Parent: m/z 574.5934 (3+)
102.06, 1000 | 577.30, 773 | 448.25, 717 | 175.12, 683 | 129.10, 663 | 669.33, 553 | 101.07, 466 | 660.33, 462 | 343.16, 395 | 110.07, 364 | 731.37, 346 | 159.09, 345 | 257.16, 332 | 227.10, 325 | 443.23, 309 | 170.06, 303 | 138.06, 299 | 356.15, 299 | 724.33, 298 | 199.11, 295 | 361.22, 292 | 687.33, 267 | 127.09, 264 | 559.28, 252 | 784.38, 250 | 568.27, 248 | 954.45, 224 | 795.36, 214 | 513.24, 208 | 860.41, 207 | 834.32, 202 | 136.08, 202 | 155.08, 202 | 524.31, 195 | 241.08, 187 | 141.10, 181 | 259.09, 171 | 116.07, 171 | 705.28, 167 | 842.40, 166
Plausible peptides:
1) (cam)-AKDAPEEEAM(ox)ESSVR (prob. 60%)
2) AK(cam)DAPEEEAM(ox)ESSVR (prob. 10%)
Neutral mass: 1720.758 Da
Fragment matches (top candidate): 102.06 = immonium E, 577.30 = y5, 448.25 = y4, 175.12 = y1, 101.07 = a1, 660.33 = y6-CH4SO, 731.37 = y7-CH4SO, 257.16 = b2, 443.23 = b4, 356.15 = int(PEE), 724.33 = y6, 361.22 = y3, 559.28 = y5-H2O, 795.36 = y7, 860.41 = y8-CH4SO

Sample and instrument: The sample analysed here came from Rattus norvegicus. The protease used was trypsin.